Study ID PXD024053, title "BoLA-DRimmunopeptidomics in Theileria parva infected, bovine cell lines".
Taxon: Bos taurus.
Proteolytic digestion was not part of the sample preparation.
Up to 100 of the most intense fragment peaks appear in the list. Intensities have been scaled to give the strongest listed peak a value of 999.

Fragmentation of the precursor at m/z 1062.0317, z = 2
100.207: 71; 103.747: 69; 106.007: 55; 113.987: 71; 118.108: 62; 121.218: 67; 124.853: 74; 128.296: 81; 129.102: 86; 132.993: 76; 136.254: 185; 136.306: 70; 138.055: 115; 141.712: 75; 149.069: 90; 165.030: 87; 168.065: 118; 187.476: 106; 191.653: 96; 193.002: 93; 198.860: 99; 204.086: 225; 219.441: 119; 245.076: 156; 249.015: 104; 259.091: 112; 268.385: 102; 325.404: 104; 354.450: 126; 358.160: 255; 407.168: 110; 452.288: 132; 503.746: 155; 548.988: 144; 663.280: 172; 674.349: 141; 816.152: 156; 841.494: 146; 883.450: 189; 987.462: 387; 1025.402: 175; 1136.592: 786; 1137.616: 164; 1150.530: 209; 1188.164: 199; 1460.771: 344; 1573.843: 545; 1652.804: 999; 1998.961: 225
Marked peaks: y6 (663.280) | y9 +PNI (987.462) | y15 (1652.804) | y16^2 +L (883.450) | b2 +ED (245.076) | b3 +L (358.160) | b10 (1136.592) | b12^2 +PN (674.349) | b13 +I (1460.771) | b14 +I (1573.843) | y2-H2O (259.091)
Top candidate: EDLLPSRPEVPNIIGDTEE
Reliability: strong
PTMs: none
Chemical formula: C91H147N23O35
Bond coverage: 7 of 18
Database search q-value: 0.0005
Neutral mass: 2122.049 Da
Residues the ladder does not order: E1-D2, P5-V10, P11-N12, G15-E19